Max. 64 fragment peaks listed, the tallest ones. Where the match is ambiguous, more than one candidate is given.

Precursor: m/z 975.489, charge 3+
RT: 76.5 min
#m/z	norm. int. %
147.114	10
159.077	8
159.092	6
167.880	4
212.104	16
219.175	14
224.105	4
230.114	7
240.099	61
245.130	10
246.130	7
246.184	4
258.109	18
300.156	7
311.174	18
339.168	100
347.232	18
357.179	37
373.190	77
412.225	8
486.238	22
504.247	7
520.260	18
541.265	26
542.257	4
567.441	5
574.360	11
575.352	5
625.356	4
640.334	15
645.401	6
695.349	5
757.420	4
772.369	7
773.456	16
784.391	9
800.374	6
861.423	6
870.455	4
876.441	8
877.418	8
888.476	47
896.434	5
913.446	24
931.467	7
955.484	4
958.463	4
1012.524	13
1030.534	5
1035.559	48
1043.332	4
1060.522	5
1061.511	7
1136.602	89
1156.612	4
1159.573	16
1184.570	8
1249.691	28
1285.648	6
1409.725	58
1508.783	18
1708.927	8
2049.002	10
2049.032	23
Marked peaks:
y1 +K: 147.11
y2 +V: 246.18
y3 +T: 347.23
y5 +NL: 574.36
y6 +A: 645.40
y7 +Q: 773.46
y8 +D: 888.48
y9 +F: 1035.56
y10 +T: 1136.60
y11 +I: 1249.69
y11++: 625.36
y12 +C(+57.02): 1409.73
y13 +V: 1508.78
y19: 2049.03
b2 +(+57.02)-EA: 258.11
b3 +V: 357.18
b4 +F: 504.25
b7 +PFQ: 876.44
y8-H2O: 870.46
b2-H2O: 240.10
b3-H2O: 339.17
b4-H2O: 486.24
b8-H2O: 955.48
a1: 159.08
a2: 230.11
int(FP): 245.13
int(VAE): 300.16
int(PFQ): 373.19
int(PGSVA): 412.23
int(FPFQ): 520.26
int(PGSVAE): 541.27
Shortlist:
1. (+57.02)-EAVFPFQPGSVAEVC(+57.02)ITFDQANLTVK (0.55)
2. E(+57.02)AVFPFQPGSVAEVC(+57.02)ITFDQANLTVK (0.10)

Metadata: The sample derives from Homo sapiens. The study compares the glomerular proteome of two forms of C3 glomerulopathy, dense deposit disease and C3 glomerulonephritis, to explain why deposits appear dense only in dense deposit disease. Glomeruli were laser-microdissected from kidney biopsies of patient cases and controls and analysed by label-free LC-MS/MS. Conditions of this sample: material: laser-microdissected glomeruli (FFPE kidney biopsy); clinical group: dense deposit disease. Enzymatic digestion was performed using trypsin.